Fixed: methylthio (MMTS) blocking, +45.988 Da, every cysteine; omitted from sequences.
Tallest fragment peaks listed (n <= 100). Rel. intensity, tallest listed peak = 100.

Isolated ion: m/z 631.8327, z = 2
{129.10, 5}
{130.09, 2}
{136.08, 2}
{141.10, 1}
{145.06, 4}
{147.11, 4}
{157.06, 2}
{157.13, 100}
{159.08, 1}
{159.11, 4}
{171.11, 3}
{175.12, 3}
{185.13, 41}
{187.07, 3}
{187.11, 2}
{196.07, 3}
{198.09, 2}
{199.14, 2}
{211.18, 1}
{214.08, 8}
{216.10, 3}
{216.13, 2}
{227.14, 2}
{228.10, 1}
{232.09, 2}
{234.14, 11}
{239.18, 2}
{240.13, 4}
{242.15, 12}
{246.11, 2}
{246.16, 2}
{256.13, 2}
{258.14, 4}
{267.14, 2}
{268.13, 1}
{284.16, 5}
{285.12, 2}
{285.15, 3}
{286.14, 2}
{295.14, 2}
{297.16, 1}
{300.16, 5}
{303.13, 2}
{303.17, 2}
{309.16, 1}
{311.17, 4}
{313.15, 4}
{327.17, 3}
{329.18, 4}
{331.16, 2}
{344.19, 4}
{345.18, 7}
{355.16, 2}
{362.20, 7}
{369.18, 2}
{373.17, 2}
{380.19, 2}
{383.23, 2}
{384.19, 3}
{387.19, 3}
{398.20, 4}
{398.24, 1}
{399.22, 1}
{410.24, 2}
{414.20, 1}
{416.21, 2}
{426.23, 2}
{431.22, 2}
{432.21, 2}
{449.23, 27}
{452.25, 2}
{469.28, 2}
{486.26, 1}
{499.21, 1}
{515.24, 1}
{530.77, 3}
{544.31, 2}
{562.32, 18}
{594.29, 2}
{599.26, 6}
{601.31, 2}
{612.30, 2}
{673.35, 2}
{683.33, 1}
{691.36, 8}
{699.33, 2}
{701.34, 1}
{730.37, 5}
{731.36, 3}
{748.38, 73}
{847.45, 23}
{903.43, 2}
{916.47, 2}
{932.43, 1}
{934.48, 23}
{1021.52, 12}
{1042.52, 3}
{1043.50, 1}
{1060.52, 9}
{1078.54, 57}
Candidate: ALGSSVGELSQSK - 99%
Calculated mass: 1261.6514 Da
Error: -0.4 ppm
Matched intensity: 85%
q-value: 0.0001
Taxon: Marchantia polymorpha
Observed mass: 1261.651 Da
Identified fragments:
157.13 → a2
748.38 → y7
1078.54 → y11
185.13 → b2
449.23 → y4
934.48 → y9
847.45 → y8
562.32 → y5
242.15 → b3
1021.52 → y10
234.14 → y2
1060.52 → y11-H2O
214.08 → internal GSS-H2O
691.36 → y6
362.20 → y3
345.18 → y3-NH3
730.37 → y7-H2O
129.10 → y1-H2O
300.16 → internal GEL
159.11 → internal SV-CO
145.06 → internal GS
398.20 → b5-H2O
344.19 → y3-H2O
329.18 → b4
147.11 → y1
311.17 → b4-H2O
240.13 → internal LGS-H2O
258.14 → internal LGS
171.11 → internal LG
216.10 → internal SQ
387.19 → internal GELS
187.07 → internal GE
731.36 → y7-NH3
530.77 → y11-H2O 2+
916.47 → y9-H2O
286.14 → internal VGE
285.12 → internal SQS-H2O
187.11 → internal SV
303.13 → internal SQS
431.22 → y4-H2O
416.21 → b5
544.31 → y5-H2O
673.35 → y6-H2O
331.16 → internal GSSV
216.13 → y2-H2O
373.17 → internal SVGE
432.21 → y4-NH3
130.09 → y1-NH3
198.09 → internal SQ-H2O
232.09 → internal GSS
159.08 → internal GE-CO
268.13 → internal VGE-H2O
683.33 → b8-H2O
701.34 → b8
399.22 → internal VGEL

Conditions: Species: Marchantia polymorpha. enzyme=trypsin. Which instrument and fragmentation? Orbitrap Exploris 480 and HCD.